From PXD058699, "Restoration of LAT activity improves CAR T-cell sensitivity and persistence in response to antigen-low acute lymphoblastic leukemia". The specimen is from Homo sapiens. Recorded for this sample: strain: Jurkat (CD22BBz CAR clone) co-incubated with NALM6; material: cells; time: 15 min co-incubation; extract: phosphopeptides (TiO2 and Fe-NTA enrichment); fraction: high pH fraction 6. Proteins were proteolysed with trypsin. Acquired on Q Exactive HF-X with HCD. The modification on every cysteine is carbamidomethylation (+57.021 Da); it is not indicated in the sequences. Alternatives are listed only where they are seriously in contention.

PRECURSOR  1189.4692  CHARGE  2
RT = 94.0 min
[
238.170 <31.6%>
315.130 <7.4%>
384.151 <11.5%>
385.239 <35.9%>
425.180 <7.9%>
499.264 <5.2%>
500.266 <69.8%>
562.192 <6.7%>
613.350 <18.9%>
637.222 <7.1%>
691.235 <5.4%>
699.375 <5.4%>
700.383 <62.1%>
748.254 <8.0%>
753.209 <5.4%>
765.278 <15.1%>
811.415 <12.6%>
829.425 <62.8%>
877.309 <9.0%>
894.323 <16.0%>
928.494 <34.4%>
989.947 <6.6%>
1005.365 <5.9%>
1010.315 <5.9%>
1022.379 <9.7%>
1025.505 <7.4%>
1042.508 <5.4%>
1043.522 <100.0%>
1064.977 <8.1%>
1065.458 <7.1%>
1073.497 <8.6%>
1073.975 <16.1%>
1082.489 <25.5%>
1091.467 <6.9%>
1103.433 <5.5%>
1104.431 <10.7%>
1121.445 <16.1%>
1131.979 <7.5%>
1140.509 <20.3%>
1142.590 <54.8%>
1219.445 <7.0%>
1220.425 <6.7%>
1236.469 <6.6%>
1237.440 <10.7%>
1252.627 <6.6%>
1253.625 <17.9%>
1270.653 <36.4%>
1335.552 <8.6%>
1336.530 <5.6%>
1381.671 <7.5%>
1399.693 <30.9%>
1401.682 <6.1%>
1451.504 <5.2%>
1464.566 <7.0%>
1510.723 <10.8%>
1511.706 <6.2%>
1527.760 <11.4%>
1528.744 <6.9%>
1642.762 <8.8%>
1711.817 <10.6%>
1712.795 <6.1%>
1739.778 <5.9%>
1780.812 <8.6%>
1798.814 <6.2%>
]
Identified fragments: {"y2+": 238.170, "b3+": 315.130, "b4-H3PO4+": 384.151, "y3+": 385.239, "y4+": 500.266, "y5+": 613.350, "y6+": 700.383, "b7-H3PO4+": 753.209, "y7-H2O+": 811.415, "y7+": 829.425, "y8+": 928.494, "b9-H3PO4+": 1010.315, "y9-H2O+": 1025.505, "y9+": 1043.522, "y10+": 1142.590, "b11-H3PO4+": 1237.440, "y11-H2O+": 1252.627, "y11-NH3+": 1253.625, "y11+": 1270.653, "y12-H2O+": 1381.671, "y12+": 1399.693, "y13-NH3+": 1510.723, "y13+": 1527.760, "y15-NH3+": 1712.795}
Best hit: GQES[Phospho]S[Phospho]SDQEQVDVESIDFSK[Label:2H(4)], 50%; else GQES[Phospho]SS[Phospho]DQEQVDVESIDFSK[Label:2H(4)], 35%; else GQESS[Phospho]S[Phospho]DQEQVDVESIDFSK[Label:2H(4)], 10%
The doubt is over which residue is modified.
Protein: Chromosome alignment-maintaining phosphoprotein 1 (CHAMP1, Q96JM3) | Neutral mass: 2376.924 Da